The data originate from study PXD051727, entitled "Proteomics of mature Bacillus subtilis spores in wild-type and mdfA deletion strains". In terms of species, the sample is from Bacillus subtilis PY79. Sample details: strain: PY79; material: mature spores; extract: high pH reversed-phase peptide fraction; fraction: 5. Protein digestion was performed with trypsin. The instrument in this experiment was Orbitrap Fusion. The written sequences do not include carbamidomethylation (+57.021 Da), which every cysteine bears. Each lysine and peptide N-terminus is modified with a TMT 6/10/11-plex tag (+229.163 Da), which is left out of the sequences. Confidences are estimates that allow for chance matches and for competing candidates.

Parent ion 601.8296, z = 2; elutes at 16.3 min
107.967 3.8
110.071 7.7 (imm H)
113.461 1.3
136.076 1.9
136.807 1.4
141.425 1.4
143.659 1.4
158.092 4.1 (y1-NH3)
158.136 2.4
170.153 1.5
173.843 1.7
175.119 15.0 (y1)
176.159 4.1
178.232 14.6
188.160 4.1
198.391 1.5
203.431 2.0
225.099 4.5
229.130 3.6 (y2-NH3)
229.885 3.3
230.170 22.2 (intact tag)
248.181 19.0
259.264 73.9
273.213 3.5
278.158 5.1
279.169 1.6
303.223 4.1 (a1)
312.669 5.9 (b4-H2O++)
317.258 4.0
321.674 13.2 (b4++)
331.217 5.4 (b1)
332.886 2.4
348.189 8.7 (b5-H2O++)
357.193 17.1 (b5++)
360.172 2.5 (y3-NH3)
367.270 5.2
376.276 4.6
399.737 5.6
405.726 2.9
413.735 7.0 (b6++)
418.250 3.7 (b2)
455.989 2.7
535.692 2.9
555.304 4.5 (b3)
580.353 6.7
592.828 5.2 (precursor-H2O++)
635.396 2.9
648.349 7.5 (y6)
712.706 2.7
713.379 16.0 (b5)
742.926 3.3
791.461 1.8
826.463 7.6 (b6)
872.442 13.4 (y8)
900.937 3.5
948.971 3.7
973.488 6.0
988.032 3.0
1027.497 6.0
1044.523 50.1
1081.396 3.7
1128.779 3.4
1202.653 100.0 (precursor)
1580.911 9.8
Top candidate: TSHSAIMAR (99%)
Molecular formula: C47[13C]4H88N15[15N]O15S | Monoisotopic mass: 1201.6440 Da | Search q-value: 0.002 | From protein: Phosphoenolpyruvate-protein phosphotransferase (ptsI, P08838) | Residues the ladder does not order: M7-A8